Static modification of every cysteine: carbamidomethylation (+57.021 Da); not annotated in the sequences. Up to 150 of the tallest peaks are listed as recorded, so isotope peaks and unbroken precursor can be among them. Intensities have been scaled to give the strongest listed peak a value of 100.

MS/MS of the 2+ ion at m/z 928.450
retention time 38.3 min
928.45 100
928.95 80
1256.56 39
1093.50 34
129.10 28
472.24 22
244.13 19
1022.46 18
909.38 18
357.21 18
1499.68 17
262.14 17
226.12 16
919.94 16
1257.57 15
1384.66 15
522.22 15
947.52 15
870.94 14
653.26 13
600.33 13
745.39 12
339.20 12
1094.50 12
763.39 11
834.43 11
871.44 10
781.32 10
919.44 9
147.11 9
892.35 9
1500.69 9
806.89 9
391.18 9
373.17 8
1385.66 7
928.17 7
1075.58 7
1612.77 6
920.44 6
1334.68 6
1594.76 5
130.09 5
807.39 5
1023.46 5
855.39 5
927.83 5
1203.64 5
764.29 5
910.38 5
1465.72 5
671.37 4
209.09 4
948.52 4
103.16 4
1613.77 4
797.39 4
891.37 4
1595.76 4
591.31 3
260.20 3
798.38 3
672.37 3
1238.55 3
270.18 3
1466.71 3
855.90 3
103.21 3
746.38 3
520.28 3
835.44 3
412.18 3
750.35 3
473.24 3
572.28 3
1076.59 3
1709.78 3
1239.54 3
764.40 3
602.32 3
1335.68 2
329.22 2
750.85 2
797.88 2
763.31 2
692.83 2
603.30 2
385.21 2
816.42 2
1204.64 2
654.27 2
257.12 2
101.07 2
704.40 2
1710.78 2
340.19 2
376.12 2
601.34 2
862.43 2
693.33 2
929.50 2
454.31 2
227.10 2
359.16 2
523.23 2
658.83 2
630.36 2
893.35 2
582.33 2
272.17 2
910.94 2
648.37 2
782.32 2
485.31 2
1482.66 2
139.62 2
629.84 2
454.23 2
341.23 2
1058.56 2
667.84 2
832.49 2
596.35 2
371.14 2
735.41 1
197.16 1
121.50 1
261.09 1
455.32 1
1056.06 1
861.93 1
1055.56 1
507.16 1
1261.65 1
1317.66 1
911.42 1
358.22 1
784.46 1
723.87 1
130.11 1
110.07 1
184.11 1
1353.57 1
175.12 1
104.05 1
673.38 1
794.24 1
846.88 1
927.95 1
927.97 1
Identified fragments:
ion	m/z
y1 +K	147.11
y2 +D	262.14
y3 +E	391.18
y4 +M	522.22
y5 +M	653.26
y6 +Q	781.32
y7 +Q	909.38
y8 +I	1022.46
y9 +A	1093.50
y10 +Y	1256.56
y11 +K	1384.66
y11^2+	692.83
y12 +D	1499.68
y12^2+	750.35
y13 +L	1612.77
y13^2+	806.89
y14^2+ +K	870.94
b2 +DK	244.13
b3 +L	357.21
b4 +D	472.24
b5 +K	600.33
b6 +Y	763.39
b7 +A	834.43
b8 +I	947.52
b9 +Q	1075.58
b10 +Q	1203.64
b10^2+	602.32
b11 +M	1334.68
b11^2+	667.84
b12 +M	1465.72
b13 +E	1594.76
b14 +D	1709.78
b14^2+	855.39
y1-H2O	129.10
y1-NH3	130.09
y3-H2O	373.17
y6-H2O	763.31
y6-NH3	764.29
y7-H2O	891.37
y7-NH3	892.35
y10-H2O	1238.55
y10-NH3	1239.54
y12-NH3	1482.66
y14-H2O^2+	861.93
y14-NH3^2+	862.43
b2-H2O	226.12
b2-NH3	227.10
b3-H2O	339.20
b3-NH3	340.19
b4-H2O	454.23
b5-H2O	582.33
b6-H2O	745.39
b7-H2O	816.42
b11-NH3	1317.66
b14-NH3^2+	846.88
a3	329.22
precursor-H2O^2+	919.44
precursor-NH3^2+	919.94
precursor^2+	928.45
QQ internal	257.12
ME internal	261.09
MED internal	376.12
KLDK internal	485.31
MMED internal	507.16
LDKY internal	520.28
imm Q	101.07
imm M	104.05
y1-H2O 13C	130.11
b3 13C	358.22
b4 13C	473.24
y4 13C	523.23
b5 13C	601.34
y5 13C	654.27
y11^2+ 13C	693.33
b6-H2O 13C	746.38
y12^2+ 13C	750.85
b6 13C	764.40
y6 13C	782.32
y13^2+ 13C	807.39
b7 13C	835.44
b14^2+ 13C	855.90
y14^2+ 13C	871.44
y7-NH3 13C	893.35
y7 13C	910.38
precursor-NH3^2+ 13C	920.44
precursor^2+ 13C	928.95
b8 13C	948.52
y8 13C	1023.46
b9 13C	1076.59
y9 13C	1094.50
b10 13C	1204.64
y10 13C	1257.57
b11 13C	1335.68
y11 13C	1385.66
b12 13C	1466.71
y12 13C	1500.69
b13 13C	1595.76
y13 13C	1613.77
b14 13C	1710.78
Suggested sequence: DKLDKYAIQQMMEDK (99%)
PTMs: none | Chemical formula: C79H130N20O27S2 | Share of listed intensity explained: 89% | Bonds covered: 14 of 14 | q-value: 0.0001 | Source protein: Myomesin-2 (MYOM2, P54296) | Position in protein: 124-138 | Neutral mass: 1854.885 Da | Stretches of unproven order: none

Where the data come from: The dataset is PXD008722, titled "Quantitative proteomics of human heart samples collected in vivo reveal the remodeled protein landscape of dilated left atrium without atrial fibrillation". Origin (species): Homo sapiens. Recorded for this sample: material: right atrium biopsy; clinical group: mitral valve regurgitation; fraction: 9. The peptides result from digestion with trypsin. Instrument and fragmentation method: Q Exactive, HCD.